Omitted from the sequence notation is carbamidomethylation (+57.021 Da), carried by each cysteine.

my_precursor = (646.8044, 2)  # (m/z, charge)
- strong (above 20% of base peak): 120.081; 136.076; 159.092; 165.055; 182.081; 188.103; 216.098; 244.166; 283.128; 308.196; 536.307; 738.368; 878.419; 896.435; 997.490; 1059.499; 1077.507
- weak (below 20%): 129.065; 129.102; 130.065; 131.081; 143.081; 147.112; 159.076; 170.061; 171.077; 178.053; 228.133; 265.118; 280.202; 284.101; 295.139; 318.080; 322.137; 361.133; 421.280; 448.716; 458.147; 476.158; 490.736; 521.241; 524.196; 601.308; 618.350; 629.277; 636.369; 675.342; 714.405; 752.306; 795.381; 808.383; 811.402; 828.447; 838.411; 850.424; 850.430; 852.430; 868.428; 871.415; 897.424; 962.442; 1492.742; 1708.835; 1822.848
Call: NTPPILDSDGTY
P(correct): 85%
Alternative assignments: something else (prob. 15%)
Chemical formula: C56H85N13O22; Calculated mass: 1291.5932 Da; Explained intensity: 48%; Cleavages seen: 4 of 11; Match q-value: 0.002; Observed mass: 1291.594 Da; Termini: one end was not made by the enzyme; Stretches of unproven order: N1-T2, P3-L6, D7-G10
Explained peaks: 1059.499 (y(10)-H2O); 182.081 (y(1)); 136.076 (Y immonium); 188.103 (a(2)); 308.196 (PPI internal); 536.307 (PPILD internal); 216.098 (b(2)); 1077.507 (y(10)); 283.128 (y(2)); 421.280 (PPIL internal); 636.369 (b(6)); 962.442 (y(9)-H2O); 322.137 (y(3)-H2O); 524.196 (y(5)-H2O); 361.133 (SDGT internal); 752.306 (y(7)-H2O); 295.139 (b(3)-H2O); 265.118 (y(2)-H2O)

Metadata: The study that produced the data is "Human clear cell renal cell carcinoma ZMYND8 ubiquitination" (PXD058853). The biological source of the sample is Homo sapiens. The sample: strain: HEK293T; material: cell lysate immunoprecipitate; genotype: overexpression of tagged ZMYND8, ubiquitin and SPOP. Digestion of the proteins employed trypsin. Recorded on LTQ Orbitrap Elite. The peak lists were processed by MaxQuant, which moves fragments of known charge to their 1+ m/z.